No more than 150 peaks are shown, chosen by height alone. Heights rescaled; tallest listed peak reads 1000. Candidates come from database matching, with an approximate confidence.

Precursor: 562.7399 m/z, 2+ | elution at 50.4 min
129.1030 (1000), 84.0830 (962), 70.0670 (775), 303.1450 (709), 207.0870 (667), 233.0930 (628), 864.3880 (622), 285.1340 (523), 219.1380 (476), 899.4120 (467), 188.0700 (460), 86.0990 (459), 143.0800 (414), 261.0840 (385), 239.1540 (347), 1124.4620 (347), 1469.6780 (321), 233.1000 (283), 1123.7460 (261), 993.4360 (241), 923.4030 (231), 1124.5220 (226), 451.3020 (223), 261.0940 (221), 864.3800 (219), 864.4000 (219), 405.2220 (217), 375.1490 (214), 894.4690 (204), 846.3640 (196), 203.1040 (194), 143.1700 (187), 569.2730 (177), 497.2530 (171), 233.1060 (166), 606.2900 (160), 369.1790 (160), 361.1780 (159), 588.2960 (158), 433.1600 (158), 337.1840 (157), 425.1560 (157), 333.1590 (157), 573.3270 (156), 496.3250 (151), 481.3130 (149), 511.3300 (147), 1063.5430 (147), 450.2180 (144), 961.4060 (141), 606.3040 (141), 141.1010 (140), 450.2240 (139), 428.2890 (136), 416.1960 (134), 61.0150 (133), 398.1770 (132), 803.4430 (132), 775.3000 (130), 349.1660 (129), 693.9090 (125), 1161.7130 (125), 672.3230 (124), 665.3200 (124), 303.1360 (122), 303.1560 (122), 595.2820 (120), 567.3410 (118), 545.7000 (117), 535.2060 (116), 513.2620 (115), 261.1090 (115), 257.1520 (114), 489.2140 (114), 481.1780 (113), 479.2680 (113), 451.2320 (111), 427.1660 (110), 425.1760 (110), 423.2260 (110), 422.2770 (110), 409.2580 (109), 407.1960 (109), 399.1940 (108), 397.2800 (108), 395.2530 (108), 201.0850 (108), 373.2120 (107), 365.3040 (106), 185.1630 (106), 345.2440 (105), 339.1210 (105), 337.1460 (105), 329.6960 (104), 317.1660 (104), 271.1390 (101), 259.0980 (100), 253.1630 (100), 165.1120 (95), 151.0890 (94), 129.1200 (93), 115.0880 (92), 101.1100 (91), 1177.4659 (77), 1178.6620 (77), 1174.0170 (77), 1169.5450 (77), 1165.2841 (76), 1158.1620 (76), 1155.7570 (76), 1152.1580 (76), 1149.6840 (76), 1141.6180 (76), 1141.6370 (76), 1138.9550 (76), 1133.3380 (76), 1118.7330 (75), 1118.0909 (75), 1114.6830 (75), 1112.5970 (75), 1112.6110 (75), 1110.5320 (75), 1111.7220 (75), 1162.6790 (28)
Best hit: MEEEGVFHF (confidence 90%)
Modified residues: none
Elemental formula: C51H69N11O16S
Theoretical neutral mass: 1123.4644 Da
Mass error: +0.7 ppm
Share of listed intensity explained: 15%
Backbone bonds with an ion: 5 of 8
Observed mass: 1123.465 Da
Stretches of unproven order: G5-V6, H8-F9
Ions assigned:
233.0930 a2
261.0940 b2
285.1340 y2-H2O
303.1450 y2
450.2180 y3
606.3040 y5
846.3640 y7-H2O
864.3880 y7
993.4360 y8

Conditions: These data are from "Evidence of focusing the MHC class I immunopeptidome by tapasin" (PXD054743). Organism of origin: Homo sapiens. Conditions of this sample: strain: LCL 721.220; material: B-lymphoblast cell line; genotype: HLA-B*44:02 with tapasin; extract: MHC class I immunoaffinity purified peptides, acid eluted; fraction: 5. The peptides were not produced by a protease digestion step. MS instrument: TripleTOF 5600.